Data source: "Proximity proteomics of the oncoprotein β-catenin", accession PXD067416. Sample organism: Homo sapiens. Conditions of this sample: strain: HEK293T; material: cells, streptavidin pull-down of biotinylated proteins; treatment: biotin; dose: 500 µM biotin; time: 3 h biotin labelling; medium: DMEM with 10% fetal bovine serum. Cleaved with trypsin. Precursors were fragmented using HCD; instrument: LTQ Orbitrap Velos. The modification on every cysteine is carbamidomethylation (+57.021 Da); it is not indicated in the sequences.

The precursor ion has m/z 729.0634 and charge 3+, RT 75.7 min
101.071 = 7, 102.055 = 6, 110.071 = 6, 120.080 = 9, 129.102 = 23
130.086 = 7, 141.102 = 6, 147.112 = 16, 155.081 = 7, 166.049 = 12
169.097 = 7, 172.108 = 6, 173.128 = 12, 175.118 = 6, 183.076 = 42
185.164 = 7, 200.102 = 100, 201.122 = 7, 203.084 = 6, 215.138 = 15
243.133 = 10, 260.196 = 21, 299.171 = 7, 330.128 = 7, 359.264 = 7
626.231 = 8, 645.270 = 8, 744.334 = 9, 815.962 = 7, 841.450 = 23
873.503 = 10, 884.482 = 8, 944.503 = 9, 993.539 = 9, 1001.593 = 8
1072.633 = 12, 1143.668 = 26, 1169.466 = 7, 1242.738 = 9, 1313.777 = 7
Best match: AQVDDLTEAVAAKDSQLAVLK, 99%
Mods: none
Theoretical neutral mass: 2184.1638 Da
Explained intensity: 67%
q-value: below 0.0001
Protein: Golgin subfamily A member 5 (GOLGA5, Q8TBA6)
Taxon: Homo sapiens
Observed mass: 2184.168 Da
Fragment annotation: 101.07 is immonium Q, 102.06 is immonium E, 129.10 is y1-H2O, 130.09 is y1-NH3, 147.11 is y1, 172.11 is a2, 183.08 is b2-NH3, 200.10 is b2, 215.14 is int. LT, 260.20 is y2, 299.17 is b3, 330.13 is int. VDD, 359.26 is y3, 873.50 is y8, 993.54 is y19++, 1001.59 is y9, 1072.63 is y10, 1143.67 is y11, 1242.74 is y12, 1313.78 is y13